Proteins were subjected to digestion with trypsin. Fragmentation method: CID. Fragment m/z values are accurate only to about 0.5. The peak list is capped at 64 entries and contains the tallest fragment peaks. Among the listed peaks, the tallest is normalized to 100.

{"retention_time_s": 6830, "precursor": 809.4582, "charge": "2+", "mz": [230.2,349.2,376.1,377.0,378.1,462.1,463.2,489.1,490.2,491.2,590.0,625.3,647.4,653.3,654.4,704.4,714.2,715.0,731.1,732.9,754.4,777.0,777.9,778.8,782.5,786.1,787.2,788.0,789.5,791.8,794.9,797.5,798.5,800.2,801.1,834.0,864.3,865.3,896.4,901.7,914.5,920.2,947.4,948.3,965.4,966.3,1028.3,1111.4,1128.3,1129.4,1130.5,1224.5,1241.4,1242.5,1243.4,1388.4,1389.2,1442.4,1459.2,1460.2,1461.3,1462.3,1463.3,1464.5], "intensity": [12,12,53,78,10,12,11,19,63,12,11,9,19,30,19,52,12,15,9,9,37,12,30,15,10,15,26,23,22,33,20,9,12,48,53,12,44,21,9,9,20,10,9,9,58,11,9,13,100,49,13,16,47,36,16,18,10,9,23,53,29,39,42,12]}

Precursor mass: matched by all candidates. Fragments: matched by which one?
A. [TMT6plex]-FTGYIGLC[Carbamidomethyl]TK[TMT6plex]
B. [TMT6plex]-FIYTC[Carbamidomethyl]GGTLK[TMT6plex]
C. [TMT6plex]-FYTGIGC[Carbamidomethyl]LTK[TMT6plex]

B
Series b and y, matched ions: 5 for A, 15 for B and 8 for C.

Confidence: high
Peak labels: 376.1 [y1], 489.1 [y2], 647.4 [y4], 704.4 [y5], 864.3 [y6], 965.4 [y7], 1128.3 [y8], 1241.4 [y9], 377.0 [b1], 490.2 [b2], 653.3 [b3], 754.4 [b4], 1028.3 [b7], 947.4 [y7-H2O], 349.2 [a1], 462.1 [a2], 625.3 [a3], 1111.4 [y8-NH3 or b8-H2O], 1224.5 [b9-H2O or y9-NH3], 800.2 [precursor-H2O^2], 378.1 [b1 13C], 491.2 [b2 13C], 865.3 [y6 13C], 966.3 [y7 13C]